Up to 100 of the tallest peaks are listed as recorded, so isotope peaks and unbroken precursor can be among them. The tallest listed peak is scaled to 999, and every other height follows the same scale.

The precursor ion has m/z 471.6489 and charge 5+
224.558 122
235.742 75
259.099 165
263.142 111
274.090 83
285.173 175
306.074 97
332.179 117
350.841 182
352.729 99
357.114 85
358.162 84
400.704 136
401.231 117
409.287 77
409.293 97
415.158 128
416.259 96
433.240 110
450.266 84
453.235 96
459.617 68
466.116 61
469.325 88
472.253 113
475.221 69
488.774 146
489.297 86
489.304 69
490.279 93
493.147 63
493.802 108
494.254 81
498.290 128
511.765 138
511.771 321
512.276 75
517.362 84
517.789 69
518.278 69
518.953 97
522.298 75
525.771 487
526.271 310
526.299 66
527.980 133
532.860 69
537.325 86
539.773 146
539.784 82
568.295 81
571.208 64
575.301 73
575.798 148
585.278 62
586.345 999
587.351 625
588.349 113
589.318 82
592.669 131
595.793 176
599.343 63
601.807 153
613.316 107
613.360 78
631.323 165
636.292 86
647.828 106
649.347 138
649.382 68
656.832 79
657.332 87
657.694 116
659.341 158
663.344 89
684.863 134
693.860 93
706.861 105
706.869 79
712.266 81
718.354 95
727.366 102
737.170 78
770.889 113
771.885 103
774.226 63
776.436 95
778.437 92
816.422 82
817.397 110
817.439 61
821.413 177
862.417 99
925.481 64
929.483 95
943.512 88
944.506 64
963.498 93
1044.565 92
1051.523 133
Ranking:
#1 SFNHVTRAHVYVEEVPWKR	0.99
Calculated monoisotopic mass: 2353.2080 Da | Precursor error: +0.1 ppm | Cleavages seen: 9 of 18 | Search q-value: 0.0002 | Protein: Uricase (Uox, P25688) | Protein positions: 101-119 | Taxon: Mus musculus | Precursor neutral mass: 2353.208 Da
Matched peaks: 350.841 [b9³⁺] | 358.162 [internal VEE] | 489.297 [y3] | 525.771 [b9²⁺] | 526.271 [b9²⁺ 13C] | 575.301 [b10²⁺] | 585.278 [b5] | 586.345 [y4] | 587.351 [y4 13C] | 588.349 [y4 13C2] | 647.828 [b11-H2O²⁺] | 656.832 [b11²⁺] | 657.332 [b11²⁺ 13C] | 727.366 [b18³⁺] | 770.889 [b13²⁺] | 925.481 [y7-H2O] | 943.512 [y7]

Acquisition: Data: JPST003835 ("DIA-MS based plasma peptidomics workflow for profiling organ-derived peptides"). Source organism: Mus musculus. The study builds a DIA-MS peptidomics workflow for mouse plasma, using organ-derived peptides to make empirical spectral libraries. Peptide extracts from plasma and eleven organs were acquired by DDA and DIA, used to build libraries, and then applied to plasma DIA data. The sample: material: liver; extract: endogenous peptide extract. Peptides analyzed as is, no protease digest. Data were collected on timsTOF HT.